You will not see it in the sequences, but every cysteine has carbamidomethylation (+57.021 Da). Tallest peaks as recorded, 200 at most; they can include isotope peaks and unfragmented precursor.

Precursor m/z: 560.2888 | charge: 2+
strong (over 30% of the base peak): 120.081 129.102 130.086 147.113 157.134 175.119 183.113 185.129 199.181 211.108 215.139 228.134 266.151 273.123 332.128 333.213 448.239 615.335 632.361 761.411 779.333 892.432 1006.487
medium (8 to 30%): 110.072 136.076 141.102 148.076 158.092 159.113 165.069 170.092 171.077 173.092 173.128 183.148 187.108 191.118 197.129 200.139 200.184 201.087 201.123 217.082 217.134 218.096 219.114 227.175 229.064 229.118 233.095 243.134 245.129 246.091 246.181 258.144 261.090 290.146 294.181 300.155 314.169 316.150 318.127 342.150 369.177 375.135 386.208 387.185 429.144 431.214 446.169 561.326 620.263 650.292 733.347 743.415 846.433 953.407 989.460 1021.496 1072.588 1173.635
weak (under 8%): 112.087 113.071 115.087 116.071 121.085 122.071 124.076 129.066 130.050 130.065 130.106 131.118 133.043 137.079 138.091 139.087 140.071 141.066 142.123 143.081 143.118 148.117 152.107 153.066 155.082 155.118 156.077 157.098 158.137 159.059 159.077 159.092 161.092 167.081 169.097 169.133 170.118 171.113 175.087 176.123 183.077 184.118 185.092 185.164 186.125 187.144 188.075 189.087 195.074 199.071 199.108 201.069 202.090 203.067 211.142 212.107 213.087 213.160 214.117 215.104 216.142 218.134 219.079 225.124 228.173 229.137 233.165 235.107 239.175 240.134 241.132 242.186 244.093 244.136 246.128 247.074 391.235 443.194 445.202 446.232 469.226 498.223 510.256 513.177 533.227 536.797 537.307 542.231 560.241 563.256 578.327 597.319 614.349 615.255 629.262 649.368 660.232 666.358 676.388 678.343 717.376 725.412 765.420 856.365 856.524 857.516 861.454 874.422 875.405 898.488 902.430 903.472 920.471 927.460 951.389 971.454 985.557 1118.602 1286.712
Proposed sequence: INMEAIDSVK
Estimated probability: 99%
Could also be: n/a
Elemental formula: C47H82N12O17S
Calculated monoisotopic mass: 1118.5642 Da
Precursor mass error: -1.0 ppm
Explained intensity: 32%
Backbone bonds with an ion: 8 of 9
Protein: Serine/arginine repetitive matrix protein 1 (LOC118267634, A0A9R0D2F6)
Taxon: Spodoptera frugiperda
Precursor neutral mass: 1118.563 Da
Stretches of unproven order: A5-I6
Labelled peaks: [(129.102, "y1-H2O"), (130.086, "y1-NH3"), (147.113, "y1"), (148.117, "y1 isotope"), (200.139, "a2"), (211.108, "b2-NH3"), (228.134, "b2"), (246.181, "y2"), (300.155, "AID internal"), (314.169, "EAI internal"), (316.150, "IDS internal"), (332.128, "MEA internal"), (333.213, "y3"), (342.150, "b3-NH3"), (375.135, "NME internal"), (387.185, "AIDS internal"), (431.214, "y4-NH3"), (446.169, "NMEA internal"), (448.239, "y4"), (542.231, "b5-NH3"), (614.349, "y6-H2O"), (615.335, "y6-NH3"), (632.361, "y6"), (761.411, "y7"), (989.460, "y9-NH3"), (1006.487, "y9")]

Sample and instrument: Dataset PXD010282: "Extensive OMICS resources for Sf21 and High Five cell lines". The study's record names Spodoptera frugiperda and Trichoplusia ni. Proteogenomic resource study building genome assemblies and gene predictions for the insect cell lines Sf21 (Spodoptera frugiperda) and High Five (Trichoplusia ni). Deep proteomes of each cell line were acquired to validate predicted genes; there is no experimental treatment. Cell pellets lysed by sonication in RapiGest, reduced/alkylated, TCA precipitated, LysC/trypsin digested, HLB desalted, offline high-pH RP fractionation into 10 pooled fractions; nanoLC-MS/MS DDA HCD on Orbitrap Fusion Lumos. Protease for the digest: trypsin. Fragments with a clear isotope pattern were recalculated as singly charged ions.